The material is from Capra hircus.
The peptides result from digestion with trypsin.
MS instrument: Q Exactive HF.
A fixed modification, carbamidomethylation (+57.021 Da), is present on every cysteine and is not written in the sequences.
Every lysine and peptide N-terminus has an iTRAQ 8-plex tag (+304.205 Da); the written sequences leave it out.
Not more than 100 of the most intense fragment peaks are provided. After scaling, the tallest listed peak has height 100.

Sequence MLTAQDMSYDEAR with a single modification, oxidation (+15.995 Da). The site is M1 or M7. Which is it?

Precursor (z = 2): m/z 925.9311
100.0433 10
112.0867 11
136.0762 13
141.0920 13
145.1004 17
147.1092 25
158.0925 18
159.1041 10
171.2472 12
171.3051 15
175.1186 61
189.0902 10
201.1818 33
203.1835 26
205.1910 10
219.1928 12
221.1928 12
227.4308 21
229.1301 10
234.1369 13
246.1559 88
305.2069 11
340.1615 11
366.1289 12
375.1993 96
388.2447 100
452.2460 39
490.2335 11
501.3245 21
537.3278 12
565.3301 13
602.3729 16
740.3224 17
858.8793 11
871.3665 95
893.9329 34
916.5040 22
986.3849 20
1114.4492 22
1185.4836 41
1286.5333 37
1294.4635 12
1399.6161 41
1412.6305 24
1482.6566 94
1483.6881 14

The ion evidence from y7 at 871.3665, y10 at 1185.4836 and y12 at 1399.6161 matches a modified M1 and not a modification on M7. So it is M1: M[Oxidation]LTAQDMSYDEAR.

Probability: 99%
Annotation:
| m/z | ion |
|---|---|
| 175.12 | y1 |
| 246.16 | y2 |
| 375.20 | y3 |
| 740.32 | y6 |
| 871.37 | y7 |
| 986.38 | y8 |
| 1114.45 | y9 |
| 1185.48 | y10 |
| 1286.53 | y11 |
| 1399.62 | y12 |
| 452.25 | b1 |
| 565.33 | b2 |
| 158.09 | y1-NH3 |
| 229.13 | y2-NH3 |
| 916.50 | b6-CH4SO |
| 893.93 | p-CH4SO²⁺ |
| 366.13 | internal SYD |
| 112.09 | imm. R-NH3 |
| 136.08 | imm. Y |